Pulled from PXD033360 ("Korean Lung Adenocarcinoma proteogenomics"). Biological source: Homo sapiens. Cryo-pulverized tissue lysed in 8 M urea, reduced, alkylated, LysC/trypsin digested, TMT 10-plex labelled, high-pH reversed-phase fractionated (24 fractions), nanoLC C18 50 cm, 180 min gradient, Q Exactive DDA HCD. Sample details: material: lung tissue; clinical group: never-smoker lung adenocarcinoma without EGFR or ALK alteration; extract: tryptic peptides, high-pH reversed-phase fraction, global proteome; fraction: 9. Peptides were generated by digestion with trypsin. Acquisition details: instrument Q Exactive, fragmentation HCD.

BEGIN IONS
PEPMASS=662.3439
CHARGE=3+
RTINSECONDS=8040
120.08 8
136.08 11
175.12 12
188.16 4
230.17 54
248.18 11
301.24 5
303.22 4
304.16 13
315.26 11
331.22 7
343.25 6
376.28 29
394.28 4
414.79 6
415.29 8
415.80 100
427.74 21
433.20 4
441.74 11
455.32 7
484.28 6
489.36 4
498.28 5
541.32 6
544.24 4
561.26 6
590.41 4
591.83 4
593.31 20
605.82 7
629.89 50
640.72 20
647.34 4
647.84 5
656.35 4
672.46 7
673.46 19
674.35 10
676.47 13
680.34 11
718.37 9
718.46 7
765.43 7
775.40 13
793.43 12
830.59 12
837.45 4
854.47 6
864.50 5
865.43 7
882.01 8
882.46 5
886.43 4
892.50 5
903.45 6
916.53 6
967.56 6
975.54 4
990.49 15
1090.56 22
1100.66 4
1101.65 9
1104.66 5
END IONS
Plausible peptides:
#1 [TMT6plex]-REYGFISQTLQEER (strong, 90%)
Modifications: a TMT 6/10/11-plex tag on the N-terminus | Elemental formula: C84[13C]4H138N23[15N]O28 | Monoisotopic mass: 1984.0217 Da | Explained intensity: 31% | Bond coverage: 9 of 13 | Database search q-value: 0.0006 | Species: Homo sapiens | Precursor neutral mass: 1984.010 Da
Fragment matches: 175.12: y1, 304.16: y2, 433.20: y3, 561.26: y4, 674.35: y5, 775.40: y6, 903.45: y7, 990.49: y8, 882.46: b5, 441.74: b5++, 498.28: b6++, 605.82: b8++, 656.35: b9++, 544.24: y4-NH3, 886.43: y7-NH3, 718.37: b4-NH3, 865.43: b5-NH3, 647.34: b9-H2O++, 854.47: a5, 120.08: immonium F, 136.08: immonium Y, 230.17: whole tag, 647.84: b9-H2O++ 13C